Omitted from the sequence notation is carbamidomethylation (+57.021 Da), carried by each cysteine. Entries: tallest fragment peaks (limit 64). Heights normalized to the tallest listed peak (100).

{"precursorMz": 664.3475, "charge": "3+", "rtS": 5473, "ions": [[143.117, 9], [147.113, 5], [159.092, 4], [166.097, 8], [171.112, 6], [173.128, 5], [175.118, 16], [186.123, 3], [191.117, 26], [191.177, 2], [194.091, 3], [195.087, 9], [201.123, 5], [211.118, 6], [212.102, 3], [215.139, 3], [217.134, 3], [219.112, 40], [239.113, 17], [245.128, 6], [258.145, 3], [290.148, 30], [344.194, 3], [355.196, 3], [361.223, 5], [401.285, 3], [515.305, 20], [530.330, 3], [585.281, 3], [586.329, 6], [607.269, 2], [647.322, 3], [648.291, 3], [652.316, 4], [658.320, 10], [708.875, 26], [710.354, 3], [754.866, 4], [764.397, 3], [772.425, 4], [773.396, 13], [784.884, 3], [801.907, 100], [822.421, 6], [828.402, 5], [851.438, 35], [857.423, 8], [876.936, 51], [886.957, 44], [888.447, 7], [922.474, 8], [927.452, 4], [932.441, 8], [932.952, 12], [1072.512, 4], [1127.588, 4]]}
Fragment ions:
- internal AV-CO, 143.12
- internal AV, 171.11
- y1, 175.12
- a2, 191.12
- b2, 219.11
- b3, 290.15
- y3, 401.29
- y8 2+, 515.31
- y4, 530.33
- b13-NH3 2+, 658.32
- y12 2+, 708.88
- y13-H2O 2+, 764.40
- y13 2+, 773.40
- y14 2+, 801.91
- y15 2+, 851.44
- y16 2+, 886.96
- y17 2+, 922.47
Call: FAAVGEGTNDTRLEELIR (0.99)
Modifications: none; Theoretical neutral mass: 1990.0120 Da; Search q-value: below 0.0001; Taxon: Bacillus atrophaeus; Stretches of unproven order: G7-D10, T11-E14

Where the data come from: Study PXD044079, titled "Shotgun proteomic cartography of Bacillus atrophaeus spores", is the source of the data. Species: Bacillus atrophaeus ATCC 9372. Experimental condition: strain: ATCC 9372; material: spores; extract: SDS-PAGE single band, trypsin digest. Digestion was done with trypsin. The mass spectrometer used for acquisition was Q Exactive HF.